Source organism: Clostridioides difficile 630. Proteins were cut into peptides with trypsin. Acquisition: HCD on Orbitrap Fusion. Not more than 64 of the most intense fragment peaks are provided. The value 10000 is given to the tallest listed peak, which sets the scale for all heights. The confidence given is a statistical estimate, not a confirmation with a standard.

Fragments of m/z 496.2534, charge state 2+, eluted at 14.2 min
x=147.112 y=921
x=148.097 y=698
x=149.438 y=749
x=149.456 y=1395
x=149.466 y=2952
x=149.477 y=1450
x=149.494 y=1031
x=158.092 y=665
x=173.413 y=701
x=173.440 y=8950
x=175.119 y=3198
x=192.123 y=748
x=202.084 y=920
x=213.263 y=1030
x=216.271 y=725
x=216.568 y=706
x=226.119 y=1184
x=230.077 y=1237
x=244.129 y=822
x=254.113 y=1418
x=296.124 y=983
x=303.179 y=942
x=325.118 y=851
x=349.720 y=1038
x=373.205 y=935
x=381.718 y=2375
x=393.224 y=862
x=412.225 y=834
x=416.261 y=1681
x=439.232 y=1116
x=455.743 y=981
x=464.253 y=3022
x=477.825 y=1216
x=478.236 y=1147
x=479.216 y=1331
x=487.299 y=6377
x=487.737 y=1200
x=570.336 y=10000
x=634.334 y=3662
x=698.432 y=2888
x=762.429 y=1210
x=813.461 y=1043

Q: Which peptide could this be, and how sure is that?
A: {"NDKM[Oxidation]ALQR": "high"}

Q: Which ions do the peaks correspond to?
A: y1-NH3 (158.092) | y1 (175.119) | a2 (202.084) | b2 (230.077) | y2 (303.179) | y6-CH4SO 2+ (349.720) | y6-NH3 2+ (373.205) | y6 2+ (381.718) | y3 (416.261) | y7 2+ (439.232) | prec-CH4SO 2+ (464.253) | y4 (487.299) | prec-NH3 2+ (487.737) | y5-CH4SO (570.336) | y5 (634.334) | y6-CH4SO (698.432) | y6 (762.429) | y7-CH4SO (813.461)

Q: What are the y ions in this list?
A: y1, y2, y3, y4, y5, y6 and y7.

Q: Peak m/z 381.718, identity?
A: For m/z 381.718, the assignment is y6 2+: the last 6 residues (KMALQR), charge 2+.

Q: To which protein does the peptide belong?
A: Chaperone protein DnaK (dnaK, Q182E8), residues 226 to 233.

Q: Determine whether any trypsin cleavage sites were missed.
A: Uncut after K3; total 1.